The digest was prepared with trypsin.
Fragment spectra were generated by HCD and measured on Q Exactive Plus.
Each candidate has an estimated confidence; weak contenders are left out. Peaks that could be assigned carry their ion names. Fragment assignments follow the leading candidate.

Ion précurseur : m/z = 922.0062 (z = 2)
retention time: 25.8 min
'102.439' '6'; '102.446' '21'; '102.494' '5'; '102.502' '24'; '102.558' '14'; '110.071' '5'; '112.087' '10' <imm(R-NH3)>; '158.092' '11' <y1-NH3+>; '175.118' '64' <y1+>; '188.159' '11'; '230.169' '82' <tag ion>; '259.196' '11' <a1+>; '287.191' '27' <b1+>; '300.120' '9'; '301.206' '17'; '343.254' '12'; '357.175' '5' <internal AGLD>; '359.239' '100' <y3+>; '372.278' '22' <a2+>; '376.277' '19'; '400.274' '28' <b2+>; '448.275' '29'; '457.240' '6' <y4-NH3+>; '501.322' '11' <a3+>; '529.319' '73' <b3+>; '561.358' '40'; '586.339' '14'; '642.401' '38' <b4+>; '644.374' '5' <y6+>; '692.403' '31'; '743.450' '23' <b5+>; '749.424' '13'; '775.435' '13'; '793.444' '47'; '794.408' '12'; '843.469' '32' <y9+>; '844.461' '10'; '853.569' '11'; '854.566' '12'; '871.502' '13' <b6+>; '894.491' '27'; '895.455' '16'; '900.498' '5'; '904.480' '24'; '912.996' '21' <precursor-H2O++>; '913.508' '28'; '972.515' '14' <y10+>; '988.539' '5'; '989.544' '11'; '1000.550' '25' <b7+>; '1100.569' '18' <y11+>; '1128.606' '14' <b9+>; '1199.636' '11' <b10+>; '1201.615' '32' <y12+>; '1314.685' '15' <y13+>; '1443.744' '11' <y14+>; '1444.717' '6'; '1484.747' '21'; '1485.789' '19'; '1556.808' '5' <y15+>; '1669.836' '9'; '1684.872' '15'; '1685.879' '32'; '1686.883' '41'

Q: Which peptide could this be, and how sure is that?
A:
#1 (+229.16)-GLELTQEGAAGLDALR (confident)